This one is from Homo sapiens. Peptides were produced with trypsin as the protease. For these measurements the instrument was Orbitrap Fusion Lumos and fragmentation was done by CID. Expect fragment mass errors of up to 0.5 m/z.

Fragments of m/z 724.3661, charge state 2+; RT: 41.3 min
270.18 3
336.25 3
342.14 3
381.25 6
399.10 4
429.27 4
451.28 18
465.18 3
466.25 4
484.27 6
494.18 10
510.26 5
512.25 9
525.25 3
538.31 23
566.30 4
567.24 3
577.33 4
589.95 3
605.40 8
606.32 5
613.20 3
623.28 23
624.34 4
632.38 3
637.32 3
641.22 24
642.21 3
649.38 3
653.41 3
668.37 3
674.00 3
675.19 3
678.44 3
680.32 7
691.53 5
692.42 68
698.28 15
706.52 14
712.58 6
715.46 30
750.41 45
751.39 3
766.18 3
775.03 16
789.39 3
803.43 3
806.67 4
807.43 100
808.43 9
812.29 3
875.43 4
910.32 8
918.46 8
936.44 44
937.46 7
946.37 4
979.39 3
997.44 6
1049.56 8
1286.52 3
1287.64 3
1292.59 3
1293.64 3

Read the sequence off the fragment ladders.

Precursor m/z = 724.3661, charge = 2+, neutral mass = 1446.718 Da.

y ions, from the C-terminus, starting at water plus a proton (19.018):
y1 451.28: +432.26 = K(+304.21)
y2 538.31: +87.03 = S
y3 653.41: +115.10 = D
y4 750.41: +97.00 = P
y5 807.43: +57.02 = G
y6 936.44: +129.01 = E
y7 1049.56: +113.12 = L/I
End of the y ladder to MH+: 398.16 = an unassigned stretch

b series, read from the N-terminus, beginning at a proton (1.007):
b? 270.18: +269.17 = a mass that would fit L/I + R
b? 399.10: +128.92 = E
b? 512.25: +113.15 = L/I
b? 641.22: +128.97 = E
b? 698.28: +57.06 = G
b? 910.32: +212.04 = a mass that would fit D + P, or L/I + V
b? 997.44: +87.12 = S
What remains between the final b ion and the whole peptide (MH+, less water)? 432.27 = K(+304.21)

These singly charged ions give only part of the sequence: <gap 269.17>ELEGPDSK[+304.2071]. Read L as L or I.

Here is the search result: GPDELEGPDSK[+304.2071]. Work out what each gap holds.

GPD weighs 269.101, for the gap of 269.17.
Its calculated mass is 1446.716 Da, and the precursor gives 1446.718.

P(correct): 99%
Peak assignments:
ion	m/z
b3	270.18
b4-H2O	381.25
b4	399.10
y1	451.28
a5	484.27
b5-H2O	494.18
b5	512.25
y7 2+	525.25
y2	538.31
b6-H2O	623.28
b6-H2O isotope	624.34
b6	641.22
b6 isotope	642.21
y3	653.41
b7-H2O	680.32
b7	698.28
precursor-H2O 2+	715.46
y4	750.41
y4 isotope	751.39
y5-H2O	789.39
y5	807.43
y5 isotope	808.43
b9	910.32
y6-H2O	918.46
y6	936.44
y6 isotope	937.46
b10-H2O	979.39
b10	997.44
y7	1049.56